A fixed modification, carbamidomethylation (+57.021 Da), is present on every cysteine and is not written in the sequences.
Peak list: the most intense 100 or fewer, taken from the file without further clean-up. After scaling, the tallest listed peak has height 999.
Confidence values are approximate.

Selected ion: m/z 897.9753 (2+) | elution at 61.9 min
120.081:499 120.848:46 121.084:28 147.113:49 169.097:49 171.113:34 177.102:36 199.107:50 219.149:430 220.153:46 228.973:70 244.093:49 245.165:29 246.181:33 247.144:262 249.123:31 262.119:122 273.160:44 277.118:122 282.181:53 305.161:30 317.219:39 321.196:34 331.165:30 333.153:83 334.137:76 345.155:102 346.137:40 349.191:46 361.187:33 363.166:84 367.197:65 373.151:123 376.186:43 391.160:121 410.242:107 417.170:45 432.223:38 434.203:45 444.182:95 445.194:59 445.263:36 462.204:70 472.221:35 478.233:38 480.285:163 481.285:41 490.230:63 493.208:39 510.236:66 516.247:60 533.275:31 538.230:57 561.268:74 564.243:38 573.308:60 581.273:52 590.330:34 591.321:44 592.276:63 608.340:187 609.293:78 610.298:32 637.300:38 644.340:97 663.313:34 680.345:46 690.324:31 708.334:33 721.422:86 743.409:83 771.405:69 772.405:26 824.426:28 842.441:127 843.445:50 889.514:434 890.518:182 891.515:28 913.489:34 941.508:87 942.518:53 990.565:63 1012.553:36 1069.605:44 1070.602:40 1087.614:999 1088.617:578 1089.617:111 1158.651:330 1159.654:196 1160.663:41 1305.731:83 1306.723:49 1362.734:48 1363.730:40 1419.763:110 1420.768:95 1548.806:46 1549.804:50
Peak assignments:
147.113 → y1 +K
246.181 → y2 +V
317.219 → y3 +A
480.285 → y4 +Y
608.340 → y5 +Q
721.422 → y6 +L
889.514 → y8 +PA
445.263 → y8++
990.565 → y9 +T
1087.614 → y10 +P
1158.651 → y11 +A
1305.731 → y12 +F
1362.734 → y13 +G
1419.763 → y14 +G
1548.806 → y15 +E
247.144 → b2 +VF
376.186 → b3 +E
490.230 → b5 +GG
637.300 → b6 +F
708.334 → b7 +A
1069.605 → y10-H2O
472.221 → b5-H2O
690.324 → b7-H2O
219.149 → a2
680.345 → a7
169.097 → internal AP
171.113 → internal AV
199.107 → internal PT
244.093 → internal EGG
249.123 → internal FE-CO
262.119 → internal GGF
277.118 → internal FE
282.181 → internal PAL
334.137 → internal FEG
363.166 → internal QYA
367.197 → internal APTP
391.160 → internal FEGG
410.242 → internal PALQ
644.340 → internal PALQYA
120.081 → immonium F
121.084 → immonium F isotope
220.153 → a2 isotope
481.285 → y4 isotope
890.518 → y8 isotope
891.515 → y8 2nd isotope
1070.602 → y10-H2O isotope
1088.617 → y10 isotope
1089.617 → y10 2nd isotope
1159.654 → y11 isotope
1160.663 → y11 2nd isotope
1306.723 → y12 isotope
1363.730 → y13 isotope
1420.768 → y14 isotope
1549.804 → y15 isotope
Putative peptide: VFEGGFAPTPALQYAVK [99%]
Mods: none | Theoretical neutral mass: 1793.9352 Da | Share of listed intensity explained: 73% | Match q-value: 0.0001 | Measured neutral mass: 1793.936 Da | Stretches of unproven order: V1-F2, P10-A11

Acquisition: The sample: organism: Metallosphaera javensis; material: whole cells; treatment: none (host monoculture). The digestion used trypsin. Fragmentation was carried out by HCD, with Orbitrap Exploris 480 as the instrument.